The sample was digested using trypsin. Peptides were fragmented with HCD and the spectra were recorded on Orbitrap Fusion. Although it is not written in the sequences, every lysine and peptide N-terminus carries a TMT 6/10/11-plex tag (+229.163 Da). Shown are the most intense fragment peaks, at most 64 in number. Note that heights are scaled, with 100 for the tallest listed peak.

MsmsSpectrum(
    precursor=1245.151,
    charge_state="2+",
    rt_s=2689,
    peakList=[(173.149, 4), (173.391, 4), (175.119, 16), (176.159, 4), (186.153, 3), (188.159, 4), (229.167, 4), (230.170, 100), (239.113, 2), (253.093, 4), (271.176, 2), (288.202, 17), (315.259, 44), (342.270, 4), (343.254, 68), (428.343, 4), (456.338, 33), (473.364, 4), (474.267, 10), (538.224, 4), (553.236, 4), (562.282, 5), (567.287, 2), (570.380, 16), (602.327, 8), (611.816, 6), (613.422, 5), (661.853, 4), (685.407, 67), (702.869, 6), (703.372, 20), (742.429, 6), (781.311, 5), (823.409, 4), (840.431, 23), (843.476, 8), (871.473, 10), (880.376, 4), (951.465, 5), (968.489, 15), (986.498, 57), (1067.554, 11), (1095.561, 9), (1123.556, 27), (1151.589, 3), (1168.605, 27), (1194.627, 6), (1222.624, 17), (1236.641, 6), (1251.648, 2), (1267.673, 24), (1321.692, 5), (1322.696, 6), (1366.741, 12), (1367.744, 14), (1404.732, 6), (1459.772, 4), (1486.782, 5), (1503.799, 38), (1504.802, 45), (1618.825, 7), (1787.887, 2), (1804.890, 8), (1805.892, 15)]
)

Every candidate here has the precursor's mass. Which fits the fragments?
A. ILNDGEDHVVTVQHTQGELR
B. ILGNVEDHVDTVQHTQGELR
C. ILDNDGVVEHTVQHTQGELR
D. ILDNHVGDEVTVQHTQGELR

A. The b and y ions that match come to 24 for A, 12 for B, 14 for C and 16 for D.

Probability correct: 0.99
Interpreted peaks: [(175.12, "y1"), (230.17, "cleaved tag"), (239.11, "internal-HT"), (253.09, "internal-DH"), (271.18, "y2-NH3"), (288.20, "y2"), (315.26, "a1"), (343.25, "b1"), (428.34, "a2"), (456.34, "b2"), (474.27, "y4"), (570.38, "b3"), (602.33, "y5"), (685.41, "b4"), (702.87, "b11-H2O 2+"), (703.37, "y6"), (742.43, "b5"), (823.41, "y7-NH3"), (840.43, "y7"), (843.48, "a6"), (871.47, "b6"), (951.47, "y8-NH3"), (968.49, "y8"), (986.50, "b7"), (1067.55, "y9"), (1095.56, "a8"), (1123.56, "b8"), (1168.61, "y10"), (1194.63, "a9"), (1222.62, "b9"), (1236.64, "p-NH3 2+"), (1267.67, "y11"), (1321.69, "b10"), (1322.70, "b10 M+1"), (1366.74, "y12"), (1367.74, "y12 M+1"), (1404.73, "b11-H2O"), (1486.78, "y13-NH3"), (1503.80, "y13"), (1504.80, "y13 M+1"), (1618.83, "y14"), (1804.89, "y16"), (1805.89, "y16 M+1")]